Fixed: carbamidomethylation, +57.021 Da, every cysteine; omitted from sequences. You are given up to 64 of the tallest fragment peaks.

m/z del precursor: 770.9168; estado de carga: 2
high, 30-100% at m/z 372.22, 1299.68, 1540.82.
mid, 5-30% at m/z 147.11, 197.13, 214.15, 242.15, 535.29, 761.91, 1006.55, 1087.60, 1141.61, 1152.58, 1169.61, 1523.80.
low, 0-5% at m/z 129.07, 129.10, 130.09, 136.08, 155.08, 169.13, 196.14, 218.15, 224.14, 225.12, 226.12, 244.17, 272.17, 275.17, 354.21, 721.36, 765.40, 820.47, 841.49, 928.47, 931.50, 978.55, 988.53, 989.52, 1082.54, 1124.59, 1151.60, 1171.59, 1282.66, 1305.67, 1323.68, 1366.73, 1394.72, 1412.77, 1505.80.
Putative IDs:
* QIPDRPLWYPGAK 99%
Modified residues: none
Formula: C73H109N19O18
Calculated monoisotopic mass: 1539.8198 Da
Bonds covered: 10 of 12
Peaks accounted for: {"129.07": "internal GA", "129.10": "y1-H2O", "130.09": "y1-NH3", "136.08": "Imm-Y", "147.11": "y1", "155.08": "internal PG", "214.15": "a2", "218.15": "y2", "224.14": "b2-H2O", "225.12": "b2-NH3", "226.12": "internal PGA", "242.15": "b2", "275.17": "y3", "354.21": "y4-H2O", "372.22": "y4", "535.29": "y5", "721.36": "y6", "761.91": "precursor-H2O++", "765.40": "internal PDRPLW", "820.47": "b7", "931.50": "y8", "978.55": "a8", "988.53": "b8-H2O", "989.52": "b8-NH3", "1006.55": "b8", "1087.60": "y9", "1141.61": "a9", "1151.60": "b9-H2O", "1152.58": "b9-NH3", "1169.61": "b9", "1282.66": "y11-NH3", "1299.68": "y11", "1305.67": "b11-H2O", "1323.68": "b11", "1366.73": "a12", "1394.72": "b12", "1412.77": "y12", "1540.82": "precursor"}

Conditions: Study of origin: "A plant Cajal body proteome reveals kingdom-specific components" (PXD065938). Source organism: Nicotiana benthamiana. Sample details: material: leaf nuclear fractions and isolated Cajal bodies; extract: fluorescence-activated sorted nuclei and particles, crosslink reversed; method: label-free, Orbitrap Exploris 480, top20 HCD; pooled peak list. Cleavage enzyme: trypsin. These are deconvoluted peaks, so an ion of higher charge, the precursor included, can appear at its 1+ m/z.